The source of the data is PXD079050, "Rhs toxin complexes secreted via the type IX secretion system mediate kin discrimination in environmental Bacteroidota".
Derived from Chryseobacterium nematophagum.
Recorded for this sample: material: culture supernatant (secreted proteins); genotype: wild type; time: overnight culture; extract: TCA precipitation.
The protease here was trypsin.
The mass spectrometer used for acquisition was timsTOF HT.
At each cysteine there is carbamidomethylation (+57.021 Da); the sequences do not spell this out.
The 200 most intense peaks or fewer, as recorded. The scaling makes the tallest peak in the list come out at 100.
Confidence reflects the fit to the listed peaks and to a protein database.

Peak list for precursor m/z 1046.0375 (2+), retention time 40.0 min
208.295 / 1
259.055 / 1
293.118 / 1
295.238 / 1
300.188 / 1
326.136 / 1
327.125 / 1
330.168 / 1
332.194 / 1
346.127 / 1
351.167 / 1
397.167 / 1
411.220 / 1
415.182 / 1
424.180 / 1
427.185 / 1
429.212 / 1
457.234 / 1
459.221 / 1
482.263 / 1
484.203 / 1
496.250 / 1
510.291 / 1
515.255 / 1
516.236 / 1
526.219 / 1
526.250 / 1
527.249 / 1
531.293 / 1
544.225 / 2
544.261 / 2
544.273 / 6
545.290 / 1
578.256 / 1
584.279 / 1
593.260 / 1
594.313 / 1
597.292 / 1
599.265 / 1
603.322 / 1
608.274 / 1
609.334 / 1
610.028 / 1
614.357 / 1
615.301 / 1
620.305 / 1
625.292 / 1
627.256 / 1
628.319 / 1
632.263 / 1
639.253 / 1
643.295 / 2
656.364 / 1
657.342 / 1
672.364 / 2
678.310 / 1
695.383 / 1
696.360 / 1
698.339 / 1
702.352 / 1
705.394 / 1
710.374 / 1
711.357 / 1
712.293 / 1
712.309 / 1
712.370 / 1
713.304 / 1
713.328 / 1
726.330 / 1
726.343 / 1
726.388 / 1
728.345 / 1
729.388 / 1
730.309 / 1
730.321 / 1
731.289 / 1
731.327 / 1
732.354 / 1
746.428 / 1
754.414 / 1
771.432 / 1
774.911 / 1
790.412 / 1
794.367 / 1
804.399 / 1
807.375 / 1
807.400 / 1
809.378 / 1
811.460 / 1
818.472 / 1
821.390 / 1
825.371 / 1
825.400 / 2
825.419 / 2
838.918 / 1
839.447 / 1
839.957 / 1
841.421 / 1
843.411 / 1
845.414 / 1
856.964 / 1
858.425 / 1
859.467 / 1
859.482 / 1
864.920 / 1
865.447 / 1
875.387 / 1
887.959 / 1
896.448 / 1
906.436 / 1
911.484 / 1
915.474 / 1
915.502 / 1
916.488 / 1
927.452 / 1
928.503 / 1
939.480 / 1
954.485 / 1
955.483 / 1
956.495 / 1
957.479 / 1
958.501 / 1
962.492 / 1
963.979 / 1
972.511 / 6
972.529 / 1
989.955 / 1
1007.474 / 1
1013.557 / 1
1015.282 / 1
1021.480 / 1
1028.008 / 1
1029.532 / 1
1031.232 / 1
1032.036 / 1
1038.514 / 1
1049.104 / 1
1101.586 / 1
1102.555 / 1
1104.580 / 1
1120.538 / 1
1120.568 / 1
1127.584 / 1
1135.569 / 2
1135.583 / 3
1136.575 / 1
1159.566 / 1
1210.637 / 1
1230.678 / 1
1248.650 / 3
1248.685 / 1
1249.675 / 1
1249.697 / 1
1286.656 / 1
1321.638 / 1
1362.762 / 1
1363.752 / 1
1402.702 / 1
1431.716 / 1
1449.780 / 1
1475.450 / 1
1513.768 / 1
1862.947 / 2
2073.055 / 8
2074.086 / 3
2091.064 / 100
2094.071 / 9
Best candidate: EVADEVSILYGGSVKPDNAK (fairly high, 90%)
Precursor mass error: +3.5 ppm; Explained intensity: 62%; Cleavages seen: 13 of 19; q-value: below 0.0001; Protein match: Triosephosphate isomerase (tpiA, A0A3M7L7U7); Location: 202-221; Measured neutral mass: 2090.060 Da
Peak assignments:
y3	332.194
b4-18	397.167
b4	415.182
y4-18	429.212
b5-18	526.219
b5	544.225
y5	544.273
a6	615.301
b6	643.295
y6	672.364
b7-18	712.309
b7	730.321
b7+i	731.327
y7-17	754.414
y7	771.432
b8-18	825.400
b8	843.411
y17^2	896.448
a9	928.503
b9	956.495
b19-18^2	963.979
y10	972.511
y11	1135.569
y11+i	1136.575
y12	1248.650
y18	1862.947
precursor	2091.064